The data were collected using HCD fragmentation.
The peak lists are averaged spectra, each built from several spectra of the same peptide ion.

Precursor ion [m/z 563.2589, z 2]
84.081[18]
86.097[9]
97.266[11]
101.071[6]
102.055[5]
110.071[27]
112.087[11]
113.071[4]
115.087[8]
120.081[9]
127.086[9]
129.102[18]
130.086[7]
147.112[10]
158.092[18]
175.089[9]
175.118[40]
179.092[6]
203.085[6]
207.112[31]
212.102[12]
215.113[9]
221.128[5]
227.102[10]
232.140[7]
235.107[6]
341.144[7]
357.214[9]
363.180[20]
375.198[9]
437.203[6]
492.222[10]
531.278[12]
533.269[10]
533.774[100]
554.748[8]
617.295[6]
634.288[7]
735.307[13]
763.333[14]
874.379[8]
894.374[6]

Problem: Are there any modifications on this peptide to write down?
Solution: No.

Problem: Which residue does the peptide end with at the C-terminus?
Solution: That is arginine (R).

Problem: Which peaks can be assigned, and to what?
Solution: {"y1 +R": 175.118, "y2 +G": 232.140, "y3 +M": 363.180, "y4 +E": 492.222, "y6 +NE": 735.307, "b2 +SF": 235.107, "b5 +RNE": 634.288, "b6 +E": 763.333, "b7 +M": 894.374, "y1-17": 158.092, "y2-17": 215.113, "y7-17": 874.379, "y7-18^2": 437.203, "a2": 207.112, "parent-17^2": 554.748, "immonium E": 102.055, "immonium R-17": 112.087, "immonium F": 120.081}

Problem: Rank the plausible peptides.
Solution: SFRNEEMGR
Est. probability: 0.99

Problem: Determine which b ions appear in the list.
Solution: b2, b5, b6 and b7.

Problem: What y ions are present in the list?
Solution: y1, y2, y3, y4 and y6.

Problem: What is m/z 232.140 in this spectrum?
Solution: m/z 232.140 represents y2, namely the last 2 residues (GR), charge 1+.

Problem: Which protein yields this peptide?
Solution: Elongation factor P--(R)-beta-lysine ligase (epmA, P0A8N7), residues 98 to 106.